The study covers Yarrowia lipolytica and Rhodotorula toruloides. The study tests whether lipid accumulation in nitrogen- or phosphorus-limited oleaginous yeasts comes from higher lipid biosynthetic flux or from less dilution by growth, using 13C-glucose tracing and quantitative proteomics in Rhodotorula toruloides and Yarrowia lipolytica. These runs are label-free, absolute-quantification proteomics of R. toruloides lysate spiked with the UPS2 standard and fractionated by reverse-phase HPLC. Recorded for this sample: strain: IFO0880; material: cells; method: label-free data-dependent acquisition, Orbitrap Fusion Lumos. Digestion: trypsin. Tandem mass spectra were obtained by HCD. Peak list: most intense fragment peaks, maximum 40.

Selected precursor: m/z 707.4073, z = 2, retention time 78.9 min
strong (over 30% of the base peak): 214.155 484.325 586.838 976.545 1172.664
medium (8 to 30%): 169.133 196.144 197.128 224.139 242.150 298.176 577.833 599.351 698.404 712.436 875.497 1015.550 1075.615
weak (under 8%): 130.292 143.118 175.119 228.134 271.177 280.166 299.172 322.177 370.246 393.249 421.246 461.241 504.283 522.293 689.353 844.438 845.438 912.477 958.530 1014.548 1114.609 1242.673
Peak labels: 175.119 [y1 +R]; 484.325 [y4 +PVL]; 599.351 [y5 +D]; 712.436 [y6 +L]; 875.497 [y7 +Y]; 976.545 [y8 +T]; 1075.615 [y9 +V]; 1172.664 [y10 +P]; 586.838 [y10++]; 242.150 [b2 +QL]; 271.177 [y2-NH3]; 370.246 [y3-NH3]; 958.530 [y8-H2O]; 577.833 [y10-H2O++]; 224.139 [b2-H2O]; 322.177 [b3-NH3]; 421.246 [b4-NH3]; 522.293 [b5-NH3]; 912.477 [b8-H2O]; 214.155 [a2]; 698.404 [prec-H2O++]; 169.133 [internal PV-CO]; 197.128 [internal PV]; 280.166 [internal PVT-H2O]; 298.176 [internal PVT]; 461.241 [internal PVTY]; 689.353 [internal PVTYLD]
Putative peptide: QLPVTYLDPVLR
Confidence: confident, 99%
Modifications: none
Chemical formula: C66H108N16O18
Error: -1.9 ppm
Matched intensity: 89%
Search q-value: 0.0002
Residues whose order the peaks leave open: Q1-L2, P9-L11